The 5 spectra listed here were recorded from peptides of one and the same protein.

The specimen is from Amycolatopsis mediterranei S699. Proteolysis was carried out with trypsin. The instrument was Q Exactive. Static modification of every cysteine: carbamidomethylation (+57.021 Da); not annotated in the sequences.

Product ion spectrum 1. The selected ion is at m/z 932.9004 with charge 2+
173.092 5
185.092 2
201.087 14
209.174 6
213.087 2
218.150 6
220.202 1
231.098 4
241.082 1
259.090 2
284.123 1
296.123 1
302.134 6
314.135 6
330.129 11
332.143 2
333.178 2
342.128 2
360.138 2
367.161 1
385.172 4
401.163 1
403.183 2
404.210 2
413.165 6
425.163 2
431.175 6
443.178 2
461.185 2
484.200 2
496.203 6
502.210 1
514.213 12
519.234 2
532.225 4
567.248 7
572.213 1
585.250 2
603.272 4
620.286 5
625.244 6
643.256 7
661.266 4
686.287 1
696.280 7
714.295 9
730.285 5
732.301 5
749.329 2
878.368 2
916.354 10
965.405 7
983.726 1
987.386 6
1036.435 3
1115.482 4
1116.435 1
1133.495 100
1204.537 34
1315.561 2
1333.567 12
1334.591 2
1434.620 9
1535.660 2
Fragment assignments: a2 (173.09) | b2 (201.09) | internal-ET-H2O (213.09) | y2 (218.15) | internal-ET (231.10) | internal-EE-H2O (241.08) | internal-EE (259.09) | a3 (302.13) | internal-ETT-H2O (314.14) | b3 (330.13) | internal-ETT (332.14) | y3 (333.18) | internal-EET-H2O (342.13) | internal-EET (360.14) | internal-PASE (385.17) | a4 (403.18) | y4 (404.21) | b4-H2O (413.17) | b4 (431.18) | internal-EETT (461.19) | y5-NH3 (502.21) | b5-H2O (514.21) | y5 (519.23) | b5 (532.23) | y11^2 (567.25) | y6-NH3 (603.27) | y6 (620.29) | b6-H2O (643.26) | b6 (661.27) | b7-H2O (714.30) | b7 (732.30) | y7 (749.33) | y8 (878.37) | y9 (965.41) | y10 (1036.44) | y11-H2O (1115.48) | y11 (1133.50) | y12 (1204.54) | y13-H2O (1315.56) | y13 (1333.57) | y14 (1434.62) | y15 (1535.66)
Candidate sequences:
1. AEETTEAPASEETDADAK	0.99

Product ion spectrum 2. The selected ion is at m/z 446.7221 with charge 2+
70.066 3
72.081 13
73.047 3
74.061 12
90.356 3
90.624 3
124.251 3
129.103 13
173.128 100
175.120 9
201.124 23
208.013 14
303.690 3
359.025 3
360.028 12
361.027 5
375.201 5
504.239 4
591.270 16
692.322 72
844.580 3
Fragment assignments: immonium V (72.08) | a1 (74.06) | a2 (173.13) | y1 (175.12) | b2 (201.12) | y3 (375.20) | y4 (504.24) | y5 (591.27) | y6 (692.32)
Candidate sequences:
1. TVTSEAER	0.99

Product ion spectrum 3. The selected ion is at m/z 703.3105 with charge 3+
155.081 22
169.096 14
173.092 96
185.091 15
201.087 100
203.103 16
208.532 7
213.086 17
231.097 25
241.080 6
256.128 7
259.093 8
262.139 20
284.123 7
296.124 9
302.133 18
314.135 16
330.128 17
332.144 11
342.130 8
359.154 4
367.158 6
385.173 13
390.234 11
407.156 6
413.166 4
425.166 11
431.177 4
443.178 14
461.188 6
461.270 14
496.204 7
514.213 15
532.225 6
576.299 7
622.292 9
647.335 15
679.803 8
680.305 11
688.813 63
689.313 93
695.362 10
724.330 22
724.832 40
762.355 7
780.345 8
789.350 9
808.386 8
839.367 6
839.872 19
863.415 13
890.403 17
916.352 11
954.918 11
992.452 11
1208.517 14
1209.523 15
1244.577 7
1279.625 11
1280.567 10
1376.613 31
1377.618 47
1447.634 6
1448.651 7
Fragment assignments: internal-AP (169.10) | a2 (173.09) | internal-TT-H2O (185.09) | b2 (201.09) | internal-TT (203.10) | internal-ET-H2O (213.09) | internal-ET (231.10) | internal-EE-H2O (241.08) | internal-PAS (256.13) | internal-EE (259.09) | y2 (262.14) | a3 (302.13) | internal-ETT-H2O (314.14) | b3 (330.13) | internal-ETT (332.14) | internal-PASE (385.17) | y3 (390.23) | b4-H2O (413.17) | b4 (431.18) | internal-EETT (461.19) | y4 (461.27) | b5-H2O (514.21) | b5 (532.23) | y5 (576.30) | y6 (647.34) | y13-H2O^2 (679.80) | y13-NH3^2 (680.31) | y13^2 (688.81) | y13^2 13C (689.31) | y14^2 (724.33) | y7 (762.36) | y15-NH3^2 (780.35) | y16^2 (839.37) | y8 (863.42) | y9 (992.45) | y11 (1208.52) | y11 13C (1209.52) | y13 (1376.61) | y13 13C (1377.62) | y14 (1447.63)
Candidate sequences:
1. AEETTEAPASEETDADAKKD	0.99

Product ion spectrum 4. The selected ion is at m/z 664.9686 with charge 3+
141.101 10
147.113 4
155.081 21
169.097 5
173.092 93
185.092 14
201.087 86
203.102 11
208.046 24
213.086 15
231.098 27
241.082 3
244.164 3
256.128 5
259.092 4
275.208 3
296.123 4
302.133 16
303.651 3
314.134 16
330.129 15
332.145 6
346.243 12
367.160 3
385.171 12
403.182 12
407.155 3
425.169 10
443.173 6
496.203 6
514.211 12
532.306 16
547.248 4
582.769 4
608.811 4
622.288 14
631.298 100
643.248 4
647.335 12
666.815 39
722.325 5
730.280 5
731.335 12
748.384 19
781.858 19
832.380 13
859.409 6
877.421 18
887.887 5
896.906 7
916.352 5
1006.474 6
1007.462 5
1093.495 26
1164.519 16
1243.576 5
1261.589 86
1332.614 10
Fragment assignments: internal-AP-CO (141.10) | y1 (147.11) | internal-AP (169.10) | a2 (173.09) | internal-TT-H2O (185.09) | b2 (201.09) | internal-TT (203.10) | internal-ET-H2O (213.09) | internal-ET (231.10) | internal-EE-H2O (241.08) | internal-PAS (256.13) | internal-EE (259.09) | y2 (275.21) | a3 (302.13) | internal-ETT-H2O (314.13) | b3 (330.13) | internal-ETT (332.15) | y3 (346.24) | internal-PASE (385.17) | internal-TTEA (403.18) | b5-H2O (514.21) | y5 (532.31) | y10^2 (547.25) | y11^2 (582.77) | y12-H2O^2 (622.29) | y12^2 (631.30) | b6-H2O (643.25) | y6 (647.34) | y13^2 (666.82) | y14-H2O^2 (722.33) | y14^2 (731.34) | y7 (748.38) | y15^2 (781.86) | y16^2 (832.38) | y8-H2O (859.41) | y8 (877.42) | y17-H2O^2 (887.89) | y17^2 (896.91) | y9 (1006.47) | y10 (1093.50) | y11 (1164.52) | y12-H2O (1243.58) | y12 (1261.59) | y13 (1332.61)
Candidate sequences:
1. AEETTEAPASEETDADAKK	0.99

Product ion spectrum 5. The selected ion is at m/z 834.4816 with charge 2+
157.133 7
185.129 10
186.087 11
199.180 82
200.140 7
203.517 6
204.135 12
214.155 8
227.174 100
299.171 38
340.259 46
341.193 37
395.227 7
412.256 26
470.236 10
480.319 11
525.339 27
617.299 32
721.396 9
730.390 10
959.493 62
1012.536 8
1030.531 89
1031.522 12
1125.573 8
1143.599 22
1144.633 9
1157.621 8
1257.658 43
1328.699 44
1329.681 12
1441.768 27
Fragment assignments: internal-LA-CO (157.13) | internal-LA (185.13) | internal-AN (186.09) | a2 (199.18) | y2 (204.14) | b2 (227.17) | internal-LAN (299.17) | b3 (340.26) | y3 (341.19) | internal-ILAN (412.26) | y4 (470.24) | b5 (525.34) | y5 (617.30) | y13^2 (721.40) | y6 (730.39) | y8 (959.49) | y9 (1030.53) | y11 (1257.66) | y12 (1328.70) | y13 (1441.77)
Candidate sequences:
1. LILANLATQLFEHGK	0.99

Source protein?
Large ribosomal subunit protein bL17 (rplQ, A0A9R0NRD0).

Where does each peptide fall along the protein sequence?
LILANLATQLFEHGK (19-33), TVTSEAER (120-127), AEETTEAPASEETDADAK (163-180), AEETTEAPASEETDADAKK (163-181), AEETTEAPASEETDADAKKD (163-182).

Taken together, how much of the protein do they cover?
24%, that is 43 of 182 residues.